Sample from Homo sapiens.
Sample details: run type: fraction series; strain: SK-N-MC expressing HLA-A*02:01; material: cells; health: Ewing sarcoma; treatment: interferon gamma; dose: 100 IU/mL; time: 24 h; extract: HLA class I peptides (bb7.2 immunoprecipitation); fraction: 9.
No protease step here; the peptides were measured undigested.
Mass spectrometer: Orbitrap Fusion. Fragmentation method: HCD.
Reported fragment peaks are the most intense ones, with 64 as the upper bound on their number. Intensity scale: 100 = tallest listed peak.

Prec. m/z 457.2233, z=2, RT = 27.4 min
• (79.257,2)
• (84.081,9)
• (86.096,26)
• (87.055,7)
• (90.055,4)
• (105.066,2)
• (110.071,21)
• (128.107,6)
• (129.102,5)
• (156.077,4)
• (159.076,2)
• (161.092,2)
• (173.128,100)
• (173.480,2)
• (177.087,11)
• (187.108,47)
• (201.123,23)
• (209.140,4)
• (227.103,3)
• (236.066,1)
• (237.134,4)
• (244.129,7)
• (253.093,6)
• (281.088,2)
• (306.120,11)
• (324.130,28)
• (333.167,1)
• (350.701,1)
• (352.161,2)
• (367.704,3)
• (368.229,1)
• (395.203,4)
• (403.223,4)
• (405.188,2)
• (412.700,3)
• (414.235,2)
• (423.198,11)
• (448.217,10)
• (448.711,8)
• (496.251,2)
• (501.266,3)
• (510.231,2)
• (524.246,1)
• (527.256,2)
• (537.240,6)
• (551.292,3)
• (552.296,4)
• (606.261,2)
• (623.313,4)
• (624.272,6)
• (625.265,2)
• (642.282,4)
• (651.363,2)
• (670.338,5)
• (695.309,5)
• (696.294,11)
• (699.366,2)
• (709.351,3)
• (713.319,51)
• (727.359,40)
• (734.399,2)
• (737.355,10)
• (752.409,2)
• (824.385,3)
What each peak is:
- L/I immonium, 86.096
- N immonium, 87.055
- y1, 90.055
- H immonium, 110.071
- y2-H2O, 159.076
- a2, 173.128
- y2, 177.087
- b2, 201.123
- int(HV-CO), 209.140
- int(HV), 237.134
- int(DH), 253.093
- int(ADH), 324.130
- int(DHV), 352.161
- y8-NH3++, 405.188
- b8++, 412.700
- int(ADHV), 423.198
- prec-H2O++, 448.217
- prec-NH3++, 448.711
- a5, 496.251
- y5-NH3, 510.231
- b5, 524.246
- y5, 527.256
- b6, 623.313
- y6-H2O, 624.272
- y6, 642.282
- y7-H2O, 695.309
- y7-NH3, 696.294
- y7, 713.319
- b7, 737.355
- b8, 824.385
Match: SIADHVNSA
Match probability: 99%
Mods: none; Mass error: +2.1 ppm; Cleavages seen: 7 of 8; Measured neutral mass: 912.432 Da